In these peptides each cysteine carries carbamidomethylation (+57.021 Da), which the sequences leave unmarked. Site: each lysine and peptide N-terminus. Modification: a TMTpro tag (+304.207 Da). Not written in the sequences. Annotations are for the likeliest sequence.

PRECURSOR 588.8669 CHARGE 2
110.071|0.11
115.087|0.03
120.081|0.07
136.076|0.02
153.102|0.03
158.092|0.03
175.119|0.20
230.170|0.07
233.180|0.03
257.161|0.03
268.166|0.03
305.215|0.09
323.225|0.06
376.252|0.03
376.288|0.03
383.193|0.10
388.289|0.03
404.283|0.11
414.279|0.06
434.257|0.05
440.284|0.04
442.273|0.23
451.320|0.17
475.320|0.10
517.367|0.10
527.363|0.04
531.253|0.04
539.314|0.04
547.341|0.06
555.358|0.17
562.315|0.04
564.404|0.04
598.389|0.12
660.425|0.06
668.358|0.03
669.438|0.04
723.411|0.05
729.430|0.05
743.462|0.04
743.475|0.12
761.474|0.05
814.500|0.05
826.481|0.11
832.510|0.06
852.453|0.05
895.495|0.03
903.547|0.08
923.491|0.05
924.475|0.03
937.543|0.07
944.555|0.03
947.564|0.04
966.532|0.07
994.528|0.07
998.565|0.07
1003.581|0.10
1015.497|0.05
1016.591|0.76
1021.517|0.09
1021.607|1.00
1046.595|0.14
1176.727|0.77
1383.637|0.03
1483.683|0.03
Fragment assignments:
| m/z | ion |
|---|---|
| 158.092 | y(1)-NH3 |
| 175.119 | y(1) |
| 257.161 | y(2)-NH3 |
| 305.215 | tag ion |
| 434.257 | b(1) |
| 547.341 | b(2) |
| 660.425 | b(3) |
| 743.462 | b(4)-H2O |
| 743.475 | y(7) |
| 761.474 | b(4) |
| 814.500 | b(5)-H2O |
| 832.510 | b(5) |
| 903.547 | b(6) |
| 1176.727 | p |
Peptide candidates: {"ELLTAAVR": "high, 90%"}
Modified residues: only the fixed ones
Precursor mass error: -0.5 ppm
Bond coverage: 7 of 7
Measured neutral mass: 1175.719 Da
Order taken from the database: none

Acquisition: Sample organism: Rattus norvegicus. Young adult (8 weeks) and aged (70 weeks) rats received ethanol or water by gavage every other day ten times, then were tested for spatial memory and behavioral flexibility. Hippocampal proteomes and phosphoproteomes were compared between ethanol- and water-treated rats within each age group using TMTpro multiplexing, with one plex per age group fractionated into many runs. Conditions of this sample: material: hippocampus; time: young adult (8 weeks old at start); tmt mix: ethanol gavage and water gavage rats; fraction: 7. Peptides were generated by digestion with trypsin. Acquisition was done on Q Exactive HF.